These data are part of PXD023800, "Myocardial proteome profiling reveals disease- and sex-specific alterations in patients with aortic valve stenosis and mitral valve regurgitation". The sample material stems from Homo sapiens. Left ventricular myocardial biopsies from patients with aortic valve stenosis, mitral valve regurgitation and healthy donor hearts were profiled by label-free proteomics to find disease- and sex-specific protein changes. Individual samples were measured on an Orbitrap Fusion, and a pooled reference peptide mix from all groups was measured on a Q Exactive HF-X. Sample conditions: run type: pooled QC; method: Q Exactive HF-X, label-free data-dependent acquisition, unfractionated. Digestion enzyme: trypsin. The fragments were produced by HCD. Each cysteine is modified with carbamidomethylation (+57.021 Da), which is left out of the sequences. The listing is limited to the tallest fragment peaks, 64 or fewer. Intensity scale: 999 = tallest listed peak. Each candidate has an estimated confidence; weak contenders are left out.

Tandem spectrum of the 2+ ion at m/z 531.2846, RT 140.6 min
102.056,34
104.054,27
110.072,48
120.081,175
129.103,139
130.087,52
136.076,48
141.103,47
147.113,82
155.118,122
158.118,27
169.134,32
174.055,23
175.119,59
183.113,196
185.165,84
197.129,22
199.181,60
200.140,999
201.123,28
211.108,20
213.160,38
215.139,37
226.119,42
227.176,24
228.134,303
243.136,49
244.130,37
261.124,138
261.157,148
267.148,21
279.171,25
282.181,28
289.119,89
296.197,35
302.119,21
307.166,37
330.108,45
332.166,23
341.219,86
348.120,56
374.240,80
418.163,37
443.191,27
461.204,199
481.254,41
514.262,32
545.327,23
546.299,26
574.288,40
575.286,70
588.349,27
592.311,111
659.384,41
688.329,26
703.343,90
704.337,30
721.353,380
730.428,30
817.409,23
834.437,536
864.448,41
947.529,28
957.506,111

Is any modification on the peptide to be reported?
Yes, record dioxidation on W5.

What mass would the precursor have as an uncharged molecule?
1060.555 Da, from (m/z − 1.00728) × 2.

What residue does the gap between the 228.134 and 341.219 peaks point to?
Difference 113.085, in line with leucine or isoleucine (L/I) (residue mass 113.084).

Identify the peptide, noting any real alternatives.
1. NLIEW(diox)LNK, probability 90%

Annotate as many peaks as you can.
- a2, 200.140
- y6, 834.437
- y5, 721.353
- b2, 228.134
- internal IEW(diox), 461.204
- y2, 261.157
- y1-18, 129.103
- y4, 592.311
- y5-18, 703.343
- b3, 341.219
- y1, 147.113
- y3, 374.240
- y4-17, 575.286
- internal LI-28, 199.181
- internal EW(diox), 348.120
- y1-17, 130.087
- internal IE, 243.136
- internal EW(diox)-18, 330.108
- internal LIEW(diox), 574.288
- y2-17, 244.130
- internal IE-28, 215.139
- immonium E, 102.056
- y7, 947.529
- internal IEW(diox)-18, 443.191
- b5, 688.329
- internal LI, 227.176
- y6-17, 817.409
- b2-17, 211.108